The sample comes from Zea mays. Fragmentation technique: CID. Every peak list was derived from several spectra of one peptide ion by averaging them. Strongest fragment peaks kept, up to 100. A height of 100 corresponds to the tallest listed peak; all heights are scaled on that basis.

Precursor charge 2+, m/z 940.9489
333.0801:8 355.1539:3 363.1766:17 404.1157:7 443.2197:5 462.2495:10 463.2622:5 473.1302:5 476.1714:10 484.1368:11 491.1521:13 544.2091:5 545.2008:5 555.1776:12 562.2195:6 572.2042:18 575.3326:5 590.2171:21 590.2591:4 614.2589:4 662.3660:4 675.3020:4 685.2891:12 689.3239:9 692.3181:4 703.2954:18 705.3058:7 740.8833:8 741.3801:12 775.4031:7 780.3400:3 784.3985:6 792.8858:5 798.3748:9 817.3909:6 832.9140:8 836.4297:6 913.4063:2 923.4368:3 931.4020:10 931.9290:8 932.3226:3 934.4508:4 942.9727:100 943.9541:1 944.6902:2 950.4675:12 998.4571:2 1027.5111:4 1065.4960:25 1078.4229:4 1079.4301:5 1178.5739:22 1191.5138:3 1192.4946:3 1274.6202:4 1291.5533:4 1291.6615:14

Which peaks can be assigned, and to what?
363.1766 [y3], 462.2495 [y4], 575.3326 [y5], 662.3660 [y6], 836.4297 [y8], 950.4675 [y9], 1065.4960 [y10], 1178.5739 [y11], 1291.6615 [y12], 333.0801 [b3], 404.1157 [b4], 491.1521 [b5], 590.2171 [b6], 703.2954 [b7], 931.4020 [b9], 1274.6202 [y12-NH3], 473.1302 [b5-H2O], 572.2042 [b6-H2O], 685.2891 [b7-H2O], 798.3748 [b8-H2O], 913.4063 [b9-H2O], 562.2195 [a6], 675.3020 [a7], 931.9290 [precursor-H2O++]

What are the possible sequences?
GC[+57.0215]DASVLLDNSSSIVSEK
Probability correct: 99%
Other candidates: none close

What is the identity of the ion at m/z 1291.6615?
The ion y12 accounts for m/z 1291.6615: the last 12 residues (LLDNSSSIVSEK), charge 1+.

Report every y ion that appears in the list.
y3, y4, y5, y6, y8, y9, y10, y11 and y12.